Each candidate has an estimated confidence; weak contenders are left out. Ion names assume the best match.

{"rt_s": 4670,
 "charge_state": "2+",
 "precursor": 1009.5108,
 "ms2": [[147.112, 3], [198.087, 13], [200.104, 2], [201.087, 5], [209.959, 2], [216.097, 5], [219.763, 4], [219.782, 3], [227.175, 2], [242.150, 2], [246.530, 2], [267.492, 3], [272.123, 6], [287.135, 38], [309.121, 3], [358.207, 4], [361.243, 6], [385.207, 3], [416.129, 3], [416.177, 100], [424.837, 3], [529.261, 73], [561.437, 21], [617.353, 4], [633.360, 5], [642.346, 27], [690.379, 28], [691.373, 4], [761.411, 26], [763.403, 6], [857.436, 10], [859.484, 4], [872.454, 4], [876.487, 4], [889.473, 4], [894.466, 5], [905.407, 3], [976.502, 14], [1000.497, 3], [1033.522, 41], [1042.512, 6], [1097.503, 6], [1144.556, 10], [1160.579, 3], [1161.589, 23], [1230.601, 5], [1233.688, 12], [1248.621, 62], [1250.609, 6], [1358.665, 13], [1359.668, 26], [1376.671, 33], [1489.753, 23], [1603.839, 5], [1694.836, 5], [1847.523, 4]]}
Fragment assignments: 147.112 (y1+ +K), 361.243 (y3+ +TL), 633.360 (y6+ +GSQ), 690.379 (y7+ +G), 761.411 (y8+ +A), 889.473 (y9+ +Q), 976.502 (y10+ +S), 1033.522 (y11+ +G), 1161.589 (y12+ +Q), 1248.621 (y13+ +S), 1376.671 (y14+ +Q), 1489.753 (y15+ +L), 216.097 (b2+ +(carb)-TA), 287.135 (b3+ +A), 416.177 (b4+ +E), 529.261 (b5+ +L), 642.346 (b6+ +L), 857.436 (b8+ +QS), 1042.512 (b10+ +QG), 872.454 (y9-NH3+), 1144.556 (y12-NH3+), 1230.601 (y13-H2O+), 1358.665 (y14-H2O+), 198.087 (b2-H2O+), 1000.497 (precursor-H2O++), 200.104 (int(QA)), 201.087 (int(AE)), 227.175 (int(LL)), 242.150 (int(LQ)), 272.123 (int(AAE)), 385.207 (int(AAEL))
First choice: (carb)-TAAELLQSQGSQAGGSQTLK
Confidence: 99%
Chemical formula: C82H140N26O33
Error: -0.3 ppm
Share of listed intensity explained: 81%
Neutral mass: 2017.007 Da

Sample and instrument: Taxon: Homo sapiens. Cleaved with trypsin. Fragmentation by HCD.